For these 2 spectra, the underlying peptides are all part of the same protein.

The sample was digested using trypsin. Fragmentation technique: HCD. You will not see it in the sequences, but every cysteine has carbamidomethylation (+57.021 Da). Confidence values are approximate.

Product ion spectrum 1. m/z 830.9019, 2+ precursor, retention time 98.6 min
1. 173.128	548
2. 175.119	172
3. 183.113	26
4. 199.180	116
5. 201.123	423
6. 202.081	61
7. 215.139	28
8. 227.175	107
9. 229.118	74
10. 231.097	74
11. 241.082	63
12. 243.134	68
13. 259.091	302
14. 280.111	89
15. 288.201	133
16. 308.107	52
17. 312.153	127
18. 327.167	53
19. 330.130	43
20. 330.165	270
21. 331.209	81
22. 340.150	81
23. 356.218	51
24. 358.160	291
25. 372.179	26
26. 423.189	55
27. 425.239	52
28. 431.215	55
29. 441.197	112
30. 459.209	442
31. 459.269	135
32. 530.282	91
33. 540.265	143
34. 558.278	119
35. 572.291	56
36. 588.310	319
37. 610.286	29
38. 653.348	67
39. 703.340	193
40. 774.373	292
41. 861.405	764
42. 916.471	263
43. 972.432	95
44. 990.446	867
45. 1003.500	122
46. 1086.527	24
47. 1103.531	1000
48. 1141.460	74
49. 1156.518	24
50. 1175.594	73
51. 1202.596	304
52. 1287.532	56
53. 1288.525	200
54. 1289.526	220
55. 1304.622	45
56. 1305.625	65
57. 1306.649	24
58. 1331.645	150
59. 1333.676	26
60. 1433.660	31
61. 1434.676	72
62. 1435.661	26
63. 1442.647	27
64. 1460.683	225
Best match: TVEEVLESADEQGVR [99%]
Identified fragments:
175.119  y1
331.209  y3
459.269  y4
588.310  y5
703.340  y6
774.373  y7
861.405  y8
990.446  y9
1103.531  y10
1202.596  y11
1331.645  y12
1460.683  y13
201.123  b2
330.165  b3
459.209  b4
558.278  b5
972.432  y9-H2O
183.113  b2-H2O
312.153  b3-H2O
441.197  b4-H2O
540.265  b5-H2O
653.348  b6-H2O
173.128  a2
431.215  a4
530.282  a5
215.139  int. LE-CO
229.118  int. VE
231.097  int. EE-CO
241.082  int. EE-H2O
243.134  int. LE
259.091  int. EE
340.150  int. VEE-H2O
358.160  int. VEE
Looks chimeric with: IIEEATSPSLTDDLR, 2+, precursor 830.43. Ions: b2 227.175, y2 288.201, b3 356.218, y8 916.471, y9 1003.500, y11 1175.594

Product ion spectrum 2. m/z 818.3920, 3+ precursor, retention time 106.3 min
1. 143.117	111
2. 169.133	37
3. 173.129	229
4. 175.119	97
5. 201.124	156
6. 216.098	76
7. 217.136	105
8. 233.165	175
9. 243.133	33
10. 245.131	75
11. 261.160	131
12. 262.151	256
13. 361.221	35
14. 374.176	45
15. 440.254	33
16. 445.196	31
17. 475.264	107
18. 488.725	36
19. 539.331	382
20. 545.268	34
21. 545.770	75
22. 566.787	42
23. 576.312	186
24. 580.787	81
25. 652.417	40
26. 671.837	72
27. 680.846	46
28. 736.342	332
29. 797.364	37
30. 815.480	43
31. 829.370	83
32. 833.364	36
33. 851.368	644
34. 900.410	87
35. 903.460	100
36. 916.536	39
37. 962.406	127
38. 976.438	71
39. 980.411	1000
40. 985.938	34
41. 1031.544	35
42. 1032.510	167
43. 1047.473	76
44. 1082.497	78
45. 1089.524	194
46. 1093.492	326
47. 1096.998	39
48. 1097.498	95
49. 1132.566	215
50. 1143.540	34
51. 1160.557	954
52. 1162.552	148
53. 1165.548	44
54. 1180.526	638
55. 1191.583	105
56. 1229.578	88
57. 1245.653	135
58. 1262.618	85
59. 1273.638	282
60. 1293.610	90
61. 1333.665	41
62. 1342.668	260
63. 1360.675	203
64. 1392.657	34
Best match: LFIDREEEGAISIEDCTNVSR [99%]
Identified fragments:
175.119  y1
262.151  y2
361.221  y3
475.264  y4
576.312  y5
736.342  y6
851.368  y7
980.411  y8
1093.492  y9
1180.526  y10
1293.610  y11
1096.998  y19++
261.160  b2
903.460  b7
1032.510  b8
1089.524  b9
545.268  b9++
1160.557  b10
580.787  b10++
1273.638  b11
1360.675  b12
680.846  b12++
833.364  y7-H2O
962.406  y8-H2O
1143.540  b10-NH3
1342.668  b12-H2O
671.837  b12-H2O++
233.165  a2
1132.566  a10
1245.653  a11
173.129  int. IS-CO
201.124  int. IS
216.098  int. TN
243.133  int. IE
445.196  int. SIED
1097.498  y19++ 13C

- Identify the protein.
  Ribosome maturation factor RimP (rimP, Q6MMS8, Bdellovibrio bacteriovorus).

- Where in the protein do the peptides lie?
  LFIDREEEGAISIEDCTNVSR (42-62), TVEEVLESADEQGVR (130-144).

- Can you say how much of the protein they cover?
  That is 36 of 174 residues, so 21%.